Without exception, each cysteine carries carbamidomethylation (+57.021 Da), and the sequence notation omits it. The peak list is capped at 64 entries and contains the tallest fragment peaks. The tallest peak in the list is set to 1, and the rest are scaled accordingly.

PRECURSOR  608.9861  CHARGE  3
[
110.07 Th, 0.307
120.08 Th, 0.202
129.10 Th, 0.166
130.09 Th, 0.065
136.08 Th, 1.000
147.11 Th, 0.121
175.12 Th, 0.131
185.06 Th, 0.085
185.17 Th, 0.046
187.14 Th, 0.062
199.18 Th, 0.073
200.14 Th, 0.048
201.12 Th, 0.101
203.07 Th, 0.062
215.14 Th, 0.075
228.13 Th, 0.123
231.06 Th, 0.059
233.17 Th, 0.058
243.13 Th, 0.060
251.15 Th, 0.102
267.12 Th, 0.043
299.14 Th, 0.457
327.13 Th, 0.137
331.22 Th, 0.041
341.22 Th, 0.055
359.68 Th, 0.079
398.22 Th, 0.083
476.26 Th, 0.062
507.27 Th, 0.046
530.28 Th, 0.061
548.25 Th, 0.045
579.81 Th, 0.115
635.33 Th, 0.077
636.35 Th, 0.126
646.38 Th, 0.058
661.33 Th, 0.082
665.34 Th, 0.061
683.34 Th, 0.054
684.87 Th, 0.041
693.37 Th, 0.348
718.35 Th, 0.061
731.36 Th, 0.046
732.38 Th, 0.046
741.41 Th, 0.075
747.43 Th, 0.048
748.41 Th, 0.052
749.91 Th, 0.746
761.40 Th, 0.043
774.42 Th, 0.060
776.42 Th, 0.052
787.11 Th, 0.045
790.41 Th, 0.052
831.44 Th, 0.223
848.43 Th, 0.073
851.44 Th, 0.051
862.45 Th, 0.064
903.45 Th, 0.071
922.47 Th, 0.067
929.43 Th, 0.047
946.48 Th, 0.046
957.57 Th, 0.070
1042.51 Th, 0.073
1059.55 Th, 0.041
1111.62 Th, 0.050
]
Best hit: YYLNLVLIDEEERR (99%)
Calculated monoisotopic mass: 1823.9418 Da; Cleavages seen: 10 of 13; Residues whose order the peaks leave open: I8-D9
Fragment ions:
136.08,Y immonium
749.91,y(12) 2+
299.14,a(2)
693.37,y(11) 2+
831.44,y(13) 2+
327.13,b(2)
175.12,y(1)
636.35,y(10) 2+
228.13,internal LN
579.81,y(9) 2+
359.68,y(5) 2+
741.41,y(12)-NH3 2+
1042.51,y(8)-NH3
530.28,y(8) 2+
718.35,y(5)
341.22,internal LNL
748.41,b(6)-H2O
200.14,internal LN-CO
929.43,y(7)-NH3
946.48,y(7)
331.22,y(2)
684.87,y(11)-NH3 2+
1059.55,y(8)

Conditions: The study covers Homo sapiens and Mus musculus. Recorded for this sample: strain: C57BL/6; material: cerebellum; genotype: Sacs knockout; extract: whole tissue lysate (8 M urea); method: Orbitrap Exploris 480. The peptides result from digestion with trypsin. For these spectra the fragmentation method was HCD.